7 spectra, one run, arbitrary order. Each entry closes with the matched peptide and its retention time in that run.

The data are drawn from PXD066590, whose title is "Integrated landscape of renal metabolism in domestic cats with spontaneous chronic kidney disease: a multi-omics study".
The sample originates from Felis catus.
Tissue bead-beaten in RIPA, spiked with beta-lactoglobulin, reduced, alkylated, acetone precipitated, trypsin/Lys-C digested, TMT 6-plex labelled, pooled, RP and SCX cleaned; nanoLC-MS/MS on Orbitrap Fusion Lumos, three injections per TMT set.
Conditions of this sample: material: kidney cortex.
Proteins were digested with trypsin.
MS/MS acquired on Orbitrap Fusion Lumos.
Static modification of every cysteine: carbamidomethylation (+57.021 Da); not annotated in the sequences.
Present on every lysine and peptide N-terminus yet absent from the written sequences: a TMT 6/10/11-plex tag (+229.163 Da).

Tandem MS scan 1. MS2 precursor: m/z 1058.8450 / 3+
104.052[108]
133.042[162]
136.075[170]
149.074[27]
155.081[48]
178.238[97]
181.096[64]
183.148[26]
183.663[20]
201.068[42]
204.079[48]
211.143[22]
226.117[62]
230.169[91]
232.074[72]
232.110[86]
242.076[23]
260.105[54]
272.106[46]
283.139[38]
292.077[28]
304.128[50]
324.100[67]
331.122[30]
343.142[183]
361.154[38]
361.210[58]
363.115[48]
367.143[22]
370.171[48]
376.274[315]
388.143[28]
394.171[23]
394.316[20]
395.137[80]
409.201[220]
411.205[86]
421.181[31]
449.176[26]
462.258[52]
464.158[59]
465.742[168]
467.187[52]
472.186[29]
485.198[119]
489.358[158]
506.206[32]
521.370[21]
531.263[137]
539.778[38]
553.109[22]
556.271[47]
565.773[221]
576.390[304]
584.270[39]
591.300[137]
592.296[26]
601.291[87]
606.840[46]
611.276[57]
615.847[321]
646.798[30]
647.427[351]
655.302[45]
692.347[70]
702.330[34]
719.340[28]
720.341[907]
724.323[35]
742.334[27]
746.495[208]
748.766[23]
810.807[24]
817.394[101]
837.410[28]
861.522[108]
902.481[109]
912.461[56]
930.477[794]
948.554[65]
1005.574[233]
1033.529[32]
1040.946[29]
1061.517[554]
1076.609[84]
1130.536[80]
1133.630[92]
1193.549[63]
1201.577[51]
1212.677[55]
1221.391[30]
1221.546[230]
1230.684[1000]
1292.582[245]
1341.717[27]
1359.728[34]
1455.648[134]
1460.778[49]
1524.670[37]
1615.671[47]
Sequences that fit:
1) MTEEPLMCAYCVTEPGAGSDVASIK (prob. 99%)
Ions assigned: 104.052 is imm(M), 133.042 is imm(C(cam)), 136.075 is imm(Y), 155.081 is internal PG, 183.148 is internal PL-28, 204.079 is internal CA-28, 211.143 is internal PL, 226.117 is internal PGA, 230.169 is cleaved tag, 232.074 is internal CA, 232.110 is internal CV-28, 260.105 is internal CV, 283.139 is internal PGAG, 292.077 is internal MC, 324.100 is internal YC, 331.122 is internal AGSD, 343.142 is internal CVT-18, 361.154 is internal CVT, 361.210 is b1, 363.115 is internal MCA, 370.171 is internal PGAGS, 376.274 is y1, 395.137 is internal CAY, 462.258 is b2, 485.198 is internal PGAGSD, 489.358 is y2, 576.390 is y3, 591.300 is b3, 606.840 is y11-18(2+), 615.847 is y11(2+), 647.427 is y4, 692.347 is a4, 702.330 is b4-18, 720.341 is b4, 746.495 is y5, 817.394 is b5, 861.522 is y6, 902.481 is a6, 912.461 is b6-18, 930.477 is b6, 948.554 is y7, 1005.574 is y8, 1033.529 is a7, 1061.517 is b7, 1076.609 is y9, 1133.630 is y10, 1193.549 is a8, 1212.677 is y11-18, 1221.546 is b8, 1230.684 is y11, 1292.582 is b9, 1341.717 is y12-18, 1359.728 is y12, 1455.648 is b10, 1460.778 is y13, 1615.671 is b11
Recorded at 141.7 min

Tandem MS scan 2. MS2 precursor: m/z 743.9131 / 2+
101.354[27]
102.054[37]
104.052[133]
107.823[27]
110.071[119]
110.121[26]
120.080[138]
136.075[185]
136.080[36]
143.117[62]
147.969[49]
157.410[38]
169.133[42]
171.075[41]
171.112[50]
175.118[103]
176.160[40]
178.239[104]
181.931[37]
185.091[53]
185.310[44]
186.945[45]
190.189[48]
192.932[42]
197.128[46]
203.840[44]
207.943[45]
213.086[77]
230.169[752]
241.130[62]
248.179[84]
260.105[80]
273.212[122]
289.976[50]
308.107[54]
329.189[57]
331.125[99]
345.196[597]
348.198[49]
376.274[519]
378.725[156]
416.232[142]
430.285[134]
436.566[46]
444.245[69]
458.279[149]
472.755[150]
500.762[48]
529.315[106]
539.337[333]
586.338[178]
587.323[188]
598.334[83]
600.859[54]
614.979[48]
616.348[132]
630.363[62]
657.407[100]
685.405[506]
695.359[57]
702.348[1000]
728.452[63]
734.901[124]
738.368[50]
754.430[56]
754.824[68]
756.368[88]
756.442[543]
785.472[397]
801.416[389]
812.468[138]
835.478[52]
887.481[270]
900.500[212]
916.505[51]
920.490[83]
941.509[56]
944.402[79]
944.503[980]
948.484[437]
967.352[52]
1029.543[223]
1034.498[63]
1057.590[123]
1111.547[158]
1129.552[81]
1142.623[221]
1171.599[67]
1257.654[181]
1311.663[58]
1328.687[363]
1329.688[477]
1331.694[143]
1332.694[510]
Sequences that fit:
1) DIEDVFYK (prob. 99%)
Ions assigned: 102.054 is imm(E), 120.080 is imm(F), 136.075 is imm(Y), 230.169 is cleaved tag, 345.196 is b1, 376.274 is y1, 430.285 is a2, 458.279 is b2, 539.337 is y2, 587.323 is b3, 702.348 is b4, 734.901 is p-18(2+), 785.472 is y4, 801.416 is b5, 900.500 is y5, 920.490 is a6, 948.484 is b6, 1029.543 is y6, 1111.547 is b7, 1142.623 is y7
Recorded at 125.7 min

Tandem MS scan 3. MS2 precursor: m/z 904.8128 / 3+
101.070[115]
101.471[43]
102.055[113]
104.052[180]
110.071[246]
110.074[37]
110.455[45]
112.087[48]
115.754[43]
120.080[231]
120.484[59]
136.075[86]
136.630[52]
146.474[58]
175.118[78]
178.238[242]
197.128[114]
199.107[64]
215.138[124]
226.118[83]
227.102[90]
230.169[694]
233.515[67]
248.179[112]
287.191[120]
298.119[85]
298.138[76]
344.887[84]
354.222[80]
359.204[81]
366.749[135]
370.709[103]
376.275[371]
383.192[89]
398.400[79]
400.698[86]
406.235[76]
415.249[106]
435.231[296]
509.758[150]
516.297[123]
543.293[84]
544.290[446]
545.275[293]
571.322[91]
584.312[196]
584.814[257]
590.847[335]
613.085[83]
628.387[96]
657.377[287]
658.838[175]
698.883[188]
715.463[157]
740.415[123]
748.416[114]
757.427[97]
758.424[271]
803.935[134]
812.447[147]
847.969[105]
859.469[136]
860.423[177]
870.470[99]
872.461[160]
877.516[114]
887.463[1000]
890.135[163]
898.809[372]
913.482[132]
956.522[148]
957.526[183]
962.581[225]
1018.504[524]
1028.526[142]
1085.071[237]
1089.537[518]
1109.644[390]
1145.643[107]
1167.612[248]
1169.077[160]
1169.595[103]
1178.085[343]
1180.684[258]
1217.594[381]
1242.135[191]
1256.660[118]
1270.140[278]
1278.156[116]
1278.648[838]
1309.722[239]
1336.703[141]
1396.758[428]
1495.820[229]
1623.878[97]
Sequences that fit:
1) GQELTEMAQVSEAFTETVRK (prob. 99%)
Ions assigned: 101.070 is imm(Q), 102.055 is imm(E), 104.052 is imm(M), 112.087 is imm(R-17), 120.080 is imm(F), 197.128 is internal LT-18, 215.138 is internal LT, 230.169 is cleaved tag, 287.191 is b1, 366.749 is y4(2+), 376.275 is y1, 415.249 is b2, 516.297 is a3, 544.290 is b3, 590.847 is y8(2+), 657.377 is b4, 698.883 is y10(2+), 715.463 is y4-17, 740.415 is b5-18, 748.416 is y11(2+), 758.424 is b5, 803.935 is y12-17(2+), 812.447 is y12(2+), 847.969 is y13(2+), 859.469 is a6, 887.463 is b6, 898.809 is p-18(3+), 913.482 is y14(2+), 962.581 is y6, 1018.504 is b7, 1028.526 is y16(2+), 1085.071 is y17(2+), 1089.537 is b8, 1109.644 is y7, 1169.077 is b19(2+), 1180.684 is y8, 1217.594 is b9, 1309.722 is y9, 1396.758 is y10, 1495.820 is y11, 1623.878 is y12
Recorded at 141.8 min

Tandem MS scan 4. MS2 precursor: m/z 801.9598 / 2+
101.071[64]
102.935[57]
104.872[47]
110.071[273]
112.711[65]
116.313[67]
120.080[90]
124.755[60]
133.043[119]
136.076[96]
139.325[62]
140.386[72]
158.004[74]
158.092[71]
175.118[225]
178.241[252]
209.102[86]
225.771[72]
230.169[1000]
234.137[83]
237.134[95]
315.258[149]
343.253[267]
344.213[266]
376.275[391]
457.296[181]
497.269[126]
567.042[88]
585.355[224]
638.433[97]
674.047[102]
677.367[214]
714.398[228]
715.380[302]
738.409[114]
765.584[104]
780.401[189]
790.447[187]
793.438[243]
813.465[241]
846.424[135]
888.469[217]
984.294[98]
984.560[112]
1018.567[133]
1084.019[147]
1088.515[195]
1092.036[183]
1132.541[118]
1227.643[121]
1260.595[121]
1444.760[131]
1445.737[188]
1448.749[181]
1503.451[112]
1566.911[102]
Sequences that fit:
1) NLQEVLGEDK (prob. 99%)
Ions assigned: 101.071 is imm(Q), 230.169 is cleaved tag, 344.213 is b1, 376.275 is y1, 457.296 is b2, 585.355 is b3, 677.367 is y4, 714.398 is b4, 790.447 is y5, 793.438 is p-17(2+), 813.465 is b5, 1018.567 is y7, 1227.643 is b9
Recorded at 104.0 min

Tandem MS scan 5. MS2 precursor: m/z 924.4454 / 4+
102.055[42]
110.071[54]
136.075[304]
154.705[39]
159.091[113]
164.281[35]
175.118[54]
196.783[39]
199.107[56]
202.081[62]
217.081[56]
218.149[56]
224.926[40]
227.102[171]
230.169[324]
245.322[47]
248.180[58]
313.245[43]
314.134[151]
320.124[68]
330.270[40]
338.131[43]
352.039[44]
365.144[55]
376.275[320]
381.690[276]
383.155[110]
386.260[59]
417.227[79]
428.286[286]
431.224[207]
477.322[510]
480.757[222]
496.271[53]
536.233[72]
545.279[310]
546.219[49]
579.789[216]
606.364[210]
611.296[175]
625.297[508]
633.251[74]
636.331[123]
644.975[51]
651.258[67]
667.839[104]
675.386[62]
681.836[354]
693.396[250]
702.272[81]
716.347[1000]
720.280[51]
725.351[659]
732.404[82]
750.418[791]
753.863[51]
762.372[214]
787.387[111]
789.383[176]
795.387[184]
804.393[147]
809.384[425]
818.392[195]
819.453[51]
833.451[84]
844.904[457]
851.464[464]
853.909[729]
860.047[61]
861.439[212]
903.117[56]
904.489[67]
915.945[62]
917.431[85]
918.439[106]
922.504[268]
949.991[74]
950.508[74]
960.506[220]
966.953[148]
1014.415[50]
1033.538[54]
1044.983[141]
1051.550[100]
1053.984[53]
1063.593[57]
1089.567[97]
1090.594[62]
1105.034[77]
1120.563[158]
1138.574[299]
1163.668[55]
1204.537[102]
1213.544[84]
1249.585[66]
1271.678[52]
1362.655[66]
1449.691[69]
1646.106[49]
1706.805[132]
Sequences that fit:
1) EHEHVVECISWAPESSYSSISEATGSETK (prob. 99%)
Ions assigned: 102.055 is imm(E), 110.071 is imm(H), 136.075 is imm(Y), 159.091 is imm(W), 199.107 is internal PE-28, 217.081 is internal ES, 227.102 is internal PE, 230.169 is cleaved tag, 314.134 is internal PES, 320.124 is internal SSY-18, 338.131 is internal SSY, 376.275 is y1, 381.690 is b4(2+), 417.227 is y6-18(2+), 431.224 is b5(2+), 477.322 is y2, 480.757 is b6(2+), 496.271 is b2, 545.279 is b7(2+), 606.364 is y3, 625.297 is b8(2+), 644.975 is b14(3+), 651.258 is internal PESSYS, 675.386 is y4-18, 681.836 is b9(2+), 693.396 is y4, 716.347 is b10-18(2+), 725.351 is b10(2+), 732.404 is y5-18, 750.418 is y5, 762.372 is b4, 809.384 is b11-18(2+), 818.392 is b11(2+), 833.451 is y6-18, 844.904 is b12-18(2+), 851.464 is y6, 853.909 is b12(2+), 861.439 is b5, 904.489 is y7-18, 922.504 is y7, 960.506 is b6, 966.953 is b14(2+), 1033.538 is y8-18, 1044.983 is b16-18(2+), 1051.550 is y8, 1053.984 is b16(2+), 1120.563 is y9-18, 1138.574 is y9, 1213.544 is b19-18(2+), 1249.585 is b8, 1362.655 is b9, 1449.691 is b10, 1706.805 is b12
Recorded at 106.2 min

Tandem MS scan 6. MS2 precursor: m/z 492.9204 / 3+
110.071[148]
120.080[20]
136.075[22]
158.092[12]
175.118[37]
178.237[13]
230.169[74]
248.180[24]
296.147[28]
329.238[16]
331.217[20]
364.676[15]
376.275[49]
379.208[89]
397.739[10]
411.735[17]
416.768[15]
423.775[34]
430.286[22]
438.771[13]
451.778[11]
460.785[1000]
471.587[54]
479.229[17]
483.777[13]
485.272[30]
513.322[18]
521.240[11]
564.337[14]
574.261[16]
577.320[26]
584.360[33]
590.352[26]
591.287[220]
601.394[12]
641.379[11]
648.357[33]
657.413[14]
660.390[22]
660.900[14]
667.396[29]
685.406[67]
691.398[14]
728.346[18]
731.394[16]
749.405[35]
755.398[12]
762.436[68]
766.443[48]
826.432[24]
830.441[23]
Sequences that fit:
1) VTM(+15.99)ATHPDGFR (prob. 99%)
Ions assigned: 110.071 is imm(H), 120.080 is imm(F), 158.092 is y1-17, 175.118 is y1, 230.169 is cleaved tag, 296.147 is y5(2+), 329.238 is b1, 364.676 is y6(2+), 379.208 is y3, 430.286 is b2, 471.587 is p-64(3+), 513.322 is b3-64, 574.261 is y5-17, 577.320 is b3, 584.360 is b4-64, 591.287 is y5, 648.357 is b4, 685.406 is b5-64, 728.346 is y6, 731.394 is b5-18, 749.405 is b5
Recorded at 24.9 min

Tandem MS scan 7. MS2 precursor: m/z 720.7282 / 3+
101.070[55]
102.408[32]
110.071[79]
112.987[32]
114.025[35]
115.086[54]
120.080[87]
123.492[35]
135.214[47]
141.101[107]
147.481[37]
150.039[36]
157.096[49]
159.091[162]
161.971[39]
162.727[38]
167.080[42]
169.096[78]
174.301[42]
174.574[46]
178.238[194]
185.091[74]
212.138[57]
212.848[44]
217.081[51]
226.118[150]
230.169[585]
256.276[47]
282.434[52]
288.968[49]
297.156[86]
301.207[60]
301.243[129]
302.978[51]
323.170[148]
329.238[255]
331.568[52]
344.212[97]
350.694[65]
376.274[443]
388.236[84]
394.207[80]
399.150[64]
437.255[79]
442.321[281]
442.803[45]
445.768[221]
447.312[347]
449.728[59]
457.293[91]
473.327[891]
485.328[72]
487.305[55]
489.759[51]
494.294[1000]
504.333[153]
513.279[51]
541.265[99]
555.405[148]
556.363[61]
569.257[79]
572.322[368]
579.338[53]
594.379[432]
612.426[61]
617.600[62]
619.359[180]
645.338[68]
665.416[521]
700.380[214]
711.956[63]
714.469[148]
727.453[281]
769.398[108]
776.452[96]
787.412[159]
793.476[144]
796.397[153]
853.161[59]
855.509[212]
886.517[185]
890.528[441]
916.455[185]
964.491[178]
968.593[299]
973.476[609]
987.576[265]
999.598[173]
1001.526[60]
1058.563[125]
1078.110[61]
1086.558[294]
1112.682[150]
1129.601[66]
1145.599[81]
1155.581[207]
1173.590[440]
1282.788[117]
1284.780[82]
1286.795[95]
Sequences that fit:
1) NLDQSEGLSPPQAFAK (prob. 99%)
Ions assigned: 101.070 is imm(Q), 120.080 is imm(F), 157.096 is internal SP-28, 167.080 is internal SP-18, 185.091 is internal SP, 217.081 is internal SE, 226.118 is internal PQ, 230.169 is cleaved tag, 297.156 is internal PQA, 323.170 is internal PPQ, 344.212 is b1, 376.274 is y1, 394.207 is internal PPQA, 437.255 is y6-17(2+), 445.768 is y6(2+), 447.312 is y2, 457.293 is b2, 494.294 is y7(2+), 572.322 is b3, 594.379 is y3, 665.416 is y4, 700.380 is b4, 769.398 is b5-18, 776.452 is y5-17, 787.412 is b5, 793.476 is y5, 890.528 is y6, 916.455 is b6, 973.476 is b7, 987.576 is y7, 1058.563 is a8, 1086.558 is b8, 1145.599 is a9, 1155.581 is b9-18, 1173.590 is b9
Apparently also in the isolation window: VLLGDQIPK, charge 2, m/z 720.96; its peaks: 442.321 is b2, 473.327 is y2, 555.405 is b3, 612.426 is b4, 714.469 is y4, 727.453 is b5, 855.509 is b6, 886.517 is y6, 968.593 is b7, 999.598 is y7, 1112.682 is y8
Recorded at 110.8 min